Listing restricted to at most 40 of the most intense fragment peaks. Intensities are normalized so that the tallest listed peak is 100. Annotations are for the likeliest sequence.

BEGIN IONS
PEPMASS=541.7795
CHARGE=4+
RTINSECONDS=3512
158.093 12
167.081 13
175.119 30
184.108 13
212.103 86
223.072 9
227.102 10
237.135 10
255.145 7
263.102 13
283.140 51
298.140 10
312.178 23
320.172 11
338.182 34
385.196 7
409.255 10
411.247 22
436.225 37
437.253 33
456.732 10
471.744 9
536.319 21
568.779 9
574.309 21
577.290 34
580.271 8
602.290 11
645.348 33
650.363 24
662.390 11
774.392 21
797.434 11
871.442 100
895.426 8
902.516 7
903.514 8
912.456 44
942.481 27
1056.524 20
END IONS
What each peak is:
175.119,y1
312.178,y2
411.247,y3
574.309,y4
645.348,y5
774.392,y6
871.442,y7
436.225,y7++
942.481,y8
471.744,y8++
1056.524,y9
577.290,y10++
385.196,y10+++
338.182,b3
437.253,b4
536.319,b5
650.363,b6
797.434,b7
912.456,b8
456.732,b8++
158.093,y1-NH3
568.779,y10-NH3++
320.172,b3-H2O
895.426,b8-NH3
409.255,a4
184.108,int PN-CO
212.103,int PN
227.102,int PE
237.135,int HV
263.102,int FD
283.140,int PNA
298.140,int APE
580.271,int PNAPEA
Best match: LSHVVNFDVPNAPEAYVHR (prob. 0.99)
Modifications: none
Precursor error: +1.3 ppm
Share of listed intensity explained: 93%
Bond coverage: 16 of 18
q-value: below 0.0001
Precursor neutral mass: 2163.089 Da
Order taken from the database: L1-H3

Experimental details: The sample under study is from Myxococcus xanthus DK 1622. Sample details: strain: DK1622 derivative. Protease for the digest: trypsin. MS used: Q Exactive.